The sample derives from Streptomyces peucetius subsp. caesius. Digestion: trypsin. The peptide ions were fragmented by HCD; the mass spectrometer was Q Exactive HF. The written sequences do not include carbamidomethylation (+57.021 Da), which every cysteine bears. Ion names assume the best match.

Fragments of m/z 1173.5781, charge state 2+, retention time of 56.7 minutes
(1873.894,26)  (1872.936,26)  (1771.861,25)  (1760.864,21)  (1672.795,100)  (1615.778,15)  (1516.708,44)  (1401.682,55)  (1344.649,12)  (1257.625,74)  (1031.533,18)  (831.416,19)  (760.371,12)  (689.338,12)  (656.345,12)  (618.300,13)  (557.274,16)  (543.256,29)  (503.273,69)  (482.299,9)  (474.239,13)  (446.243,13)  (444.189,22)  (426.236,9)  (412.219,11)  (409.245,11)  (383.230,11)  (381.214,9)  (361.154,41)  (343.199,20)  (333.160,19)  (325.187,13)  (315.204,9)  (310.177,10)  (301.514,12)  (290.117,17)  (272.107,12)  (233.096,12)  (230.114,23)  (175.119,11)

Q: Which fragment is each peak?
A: 175.119 y1 | 503.273 y4 | 618.300 y5 | 689.338 y6 | 760.371 y7 | 831.416 y8 | 1031.533 y10 | 1257.625 y12 | 1344.649 y13 | 1401.682 y14 | 1516.708 y15 | 1615.778 y16 | 1672.795 y17 | 1771.861 y18 | 233.096 b2 | 290.117 b3 | 361.154 b4 | 474.239 b5 | 272.107 b3-H2O | 557.274 b6-H2O | 656.345 b7-H2O | 333.160 a4 | 446.243 a5 | 230.114 internal TGA | 343.199 internal TGAI | 444.189 internal AADW

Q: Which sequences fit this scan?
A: MTGAITVGVDGSPESLAAADWAAR (confidence 0.99)

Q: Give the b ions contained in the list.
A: b2, b3, b4 and b5.

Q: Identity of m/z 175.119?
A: Assignment for m/z 175.119: y1, i.e. the last residue (R), charge 1+.

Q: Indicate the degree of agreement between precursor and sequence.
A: m/z (calc) = 1173.5734; error = +4.0 ppm.